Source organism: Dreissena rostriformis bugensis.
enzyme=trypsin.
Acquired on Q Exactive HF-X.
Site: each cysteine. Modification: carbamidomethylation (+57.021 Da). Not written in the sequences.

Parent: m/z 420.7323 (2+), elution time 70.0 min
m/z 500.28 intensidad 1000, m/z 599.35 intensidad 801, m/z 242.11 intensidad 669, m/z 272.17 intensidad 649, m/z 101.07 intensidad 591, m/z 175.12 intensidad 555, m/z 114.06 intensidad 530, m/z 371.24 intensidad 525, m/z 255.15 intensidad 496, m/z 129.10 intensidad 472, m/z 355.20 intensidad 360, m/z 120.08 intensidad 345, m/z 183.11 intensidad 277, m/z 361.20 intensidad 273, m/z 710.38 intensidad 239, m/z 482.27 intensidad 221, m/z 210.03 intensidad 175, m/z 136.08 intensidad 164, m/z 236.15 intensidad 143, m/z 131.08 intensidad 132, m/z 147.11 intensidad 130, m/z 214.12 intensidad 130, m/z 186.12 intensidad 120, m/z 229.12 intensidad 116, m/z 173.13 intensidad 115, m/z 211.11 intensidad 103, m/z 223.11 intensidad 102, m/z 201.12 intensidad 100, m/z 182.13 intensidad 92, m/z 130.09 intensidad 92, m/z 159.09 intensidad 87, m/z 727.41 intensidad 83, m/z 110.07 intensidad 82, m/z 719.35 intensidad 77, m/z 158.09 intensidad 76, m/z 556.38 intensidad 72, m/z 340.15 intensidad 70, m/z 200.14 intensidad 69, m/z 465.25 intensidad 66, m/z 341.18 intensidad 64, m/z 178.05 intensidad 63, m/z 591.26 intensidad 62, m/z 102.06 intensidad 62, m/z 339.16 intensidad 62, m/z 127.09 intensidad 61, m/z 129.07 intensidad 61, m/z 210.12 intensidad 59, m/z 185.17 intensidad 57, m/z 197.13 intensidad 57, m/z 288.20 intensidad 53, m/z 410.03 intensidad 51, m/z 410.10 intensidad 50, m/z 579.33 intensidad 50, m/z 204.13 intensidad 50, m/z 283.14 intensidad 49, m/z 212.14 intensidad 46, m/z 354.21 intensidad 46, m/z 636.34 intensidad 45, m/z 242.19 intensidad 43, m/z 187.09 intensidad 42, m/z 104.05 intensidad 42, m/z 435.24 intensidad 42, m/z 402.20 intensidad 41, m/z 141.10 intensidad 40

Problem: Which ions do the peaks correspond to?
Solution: imm Q = 101.07, imm E = 102.06, b1 = 114.06, y1-NH3 = 158.09, y1 = 175.12, int. VP = 197.13, int. VE-CO = 201.12, int. VE-H2O = 211.11, a2 = 214.12, int. VE = 229.12, b2 = 242.11, y2-NH3 = 255.15, y2 = 272.17, b3 = 341.18, y3-NH3 = 354.21, y6-H2O²⁺ = 355.20, y3 = 371.24, y4-H2O = 482.27, y4 = 500.28, y5 = 599.35, y6-NH3 = 710.38, y6 = 727.41

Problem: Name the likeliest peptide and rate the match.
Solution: (+42.01)-AQVEVPR, probability 0.99

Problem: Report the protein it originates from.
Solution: UBC core domain-containing protein (DPMN_173420, A0A9D4IFH4, Dreissena polymorpha), residues 2 to 8.

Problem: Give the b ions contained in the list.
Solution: b1, b2 and b3.